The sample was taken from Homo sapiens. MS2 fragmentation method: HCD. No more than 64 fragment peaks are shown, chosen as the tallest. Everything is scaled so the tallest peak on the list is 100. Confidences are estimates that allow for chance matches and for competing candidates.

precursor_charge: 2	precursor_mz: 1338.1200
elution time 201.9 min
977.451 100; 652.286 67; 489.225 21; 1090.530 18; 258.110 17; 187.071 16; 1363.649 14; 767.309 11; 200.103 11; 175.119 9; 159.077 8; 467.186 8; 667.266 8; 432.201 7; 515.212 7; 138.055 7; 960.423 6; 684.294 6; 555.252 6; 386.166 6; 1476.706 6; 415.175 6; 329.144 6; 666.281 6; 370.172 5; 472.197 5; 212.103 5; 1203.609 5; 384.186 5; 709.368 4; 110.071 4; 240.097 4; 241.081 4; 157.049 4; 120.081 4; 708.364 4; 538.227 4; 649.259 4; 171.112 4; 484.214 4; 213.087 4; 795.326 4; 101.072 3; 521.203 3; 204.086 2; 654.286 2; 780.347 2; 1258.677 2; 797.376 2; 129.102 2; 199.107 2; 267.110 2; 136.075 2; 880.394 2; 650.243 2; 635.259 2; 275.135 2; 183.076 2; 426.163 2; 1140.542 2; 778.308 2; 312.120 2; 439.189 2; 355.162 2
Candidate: DAAQEPTGNNAEIC(cam)LLPLDYGPC(cam)R isolated at M+1 (confidence 90%)
Theoretical neutral mass: 2673.2163 Da
Matched intensity: 76%
Protein: Tissue factor pathway inhibitor 2 (TFPI2, P48307)
Observed mass: 2674.225 Da (M+1 peak)
Residues whose order the peaks leave open: D1-A2, P6-E12, P22-C23
Annotation:
ion	m/z
y1	175.119
y3	432.201
y4	489.225
y5	652.286
y6	767.309
y7	880.394
y8	977.451
y9	1090.530
y10	1203.609
y11	1363.649
y12	1476.706
b2	187.071
b3	258.110
b4	386.166
b5	515.212
y3-NH3	415.175
y4-NH3	472.197
y5-NH3	635.259
y8-NH3	960.423
b3-H2O	240.097
a2	159.077
internal PT-CO	171.112
internal PT	199.107
internal AQ	200.103
internal AQE	329.144
internal QEP	355.162
internal PTGN	370.172
internal PTGNN	484.214
internal PTGNNA	555.252
Imm-Q	101.072
Imm-Y	136.075